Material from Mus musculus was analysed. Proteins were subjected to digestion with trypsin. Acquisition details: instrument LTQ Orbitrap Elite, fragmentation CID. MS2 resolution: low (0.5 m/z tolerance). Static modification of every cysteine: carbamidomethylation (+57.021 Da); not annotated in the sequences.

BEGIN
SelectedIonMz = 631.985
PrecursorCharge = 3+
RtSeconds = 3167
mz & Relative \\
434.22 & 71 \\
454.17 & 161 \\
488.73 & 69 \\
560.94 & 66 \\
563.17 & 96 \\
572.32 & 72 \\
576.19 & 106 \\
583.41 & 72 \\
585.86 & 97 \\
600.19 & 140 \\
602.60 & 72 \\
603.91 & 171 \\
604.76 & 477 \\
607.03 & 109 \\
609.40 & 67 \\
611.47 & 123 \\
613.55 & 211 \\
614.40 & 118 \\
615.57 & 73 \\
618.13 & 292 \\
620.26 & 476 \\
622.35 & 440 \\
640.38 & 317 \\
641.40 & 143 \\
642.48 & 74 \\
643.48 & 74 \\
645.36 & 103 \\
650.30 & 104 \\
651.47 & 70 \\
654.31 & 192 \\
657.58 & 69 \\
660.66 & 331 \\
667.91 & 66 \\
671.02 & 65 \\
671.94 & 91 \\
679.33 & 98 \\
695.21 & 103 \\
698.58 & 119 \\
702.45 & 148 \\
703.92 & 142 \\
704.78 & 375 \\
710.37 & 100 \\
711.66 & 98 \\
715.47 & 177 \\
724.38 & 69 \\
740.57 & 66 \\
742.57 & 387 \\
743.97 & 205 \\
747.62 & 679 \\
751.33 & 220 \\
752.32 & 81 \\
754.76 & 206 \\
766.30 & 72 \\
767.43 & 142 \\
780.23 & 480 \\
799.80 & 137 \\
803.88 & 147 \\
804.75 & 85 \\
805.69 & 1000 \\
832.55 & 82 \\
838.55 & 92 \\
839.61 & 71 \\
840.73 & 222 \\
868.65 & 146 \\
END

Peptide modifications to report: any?
The answer is no.

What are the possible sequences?
GTEVTVTIDKVTSEDSGR 99%

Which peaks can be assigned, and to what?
{"y4": 434.22, "y5": 563.17, "b11++": 572.32, "y11++": 603.91, "y6": 650.30, "y12++": 654.31, "y13++": 703.92, "y7": 751.33, "y7 isotope": 752.32, "y15++": 803.88, "y16++": 868.65}

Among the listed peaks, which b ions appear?
b11.

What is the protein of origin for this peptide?
Myomesin-3 (Myom3, A2ABU4), residues 1389 to 1406.

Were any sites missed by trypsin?
Yes, 1: after K10.

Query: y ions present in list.
y4, y5, y6, y7, y11, y12, y13, y15 and y16.